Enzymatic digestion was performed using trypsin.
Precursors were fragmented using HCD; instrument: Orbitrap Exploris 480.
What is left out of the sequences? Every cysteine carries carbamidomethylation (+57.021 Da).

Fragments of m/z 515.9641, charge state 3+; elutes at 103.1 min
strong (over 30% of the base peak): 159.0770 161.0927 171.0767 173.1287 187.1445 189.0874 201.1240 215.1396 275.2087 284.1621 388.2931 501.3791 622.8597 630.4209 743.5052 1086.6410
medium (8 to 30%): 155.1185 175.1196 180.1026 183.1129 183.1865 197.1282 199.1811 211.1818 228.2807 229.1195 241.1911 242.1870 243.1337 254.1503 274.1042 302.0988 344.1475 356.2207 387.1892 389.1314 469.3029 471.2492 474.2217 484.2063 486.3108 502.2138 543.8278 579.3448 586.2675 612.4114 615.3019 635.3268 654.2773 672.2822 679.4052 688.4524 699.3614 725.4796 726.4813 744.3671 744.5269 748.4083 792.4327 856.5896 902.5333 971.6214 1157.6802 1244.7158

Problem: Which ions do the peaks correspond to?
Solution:
- y2 +KK, 275.2087
- y3 +I, 388.2931
- y4 +I, 501.3791
- y5 +E, 630.4209
- y6 +L, 743.5052
- y7 +L, 856.5896
- y8 +D, 971.6214
- y8++, 486.3108
- y9 +D, 1086.6410
- y9++, 543.8278
- y10 +A, 1157.6802
- y10++, 579.3448
- y11 +S, 1244.7158
- y11++, 622.8597
- y12++ +L, 679.4052
- b2 +ST, 189.0874
- y5-H2O, 612.4114
- y6-NH3, 726.4813
- b2-H2O, 171.0767
- b3-H2O, 284.1621
- b7-H2O, 672.2822
- a2, 161.0927
- int SA, 159.0770
- int LS-CO, 173.1287
- int LS-H2O, 183.1129
- int TL-CO, 187.1445
- int TL-H2O, 197.1282
- int LS, 201.1240
- int TL, 215.1396
- int DL, 229.1195
- int IK, 242.1870
- int LE, 243.1337
- int SAD, 274.1042
- int ADD, 302.0988
- int DDL, 344.1475
- int LLE, 356.2207
- int LSAD, 387.1892
- int SADD, 389.1314
- int LLEI, 469.3029
- int DLLE, 471.2492

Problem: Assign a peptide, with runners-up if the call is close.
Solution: {"STLSADDLLEIIKK": 0.99}

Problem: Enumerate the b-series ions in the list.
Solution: b2.

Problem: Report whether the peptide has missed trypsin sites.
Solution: No cut occurred after K13, so the count is 1.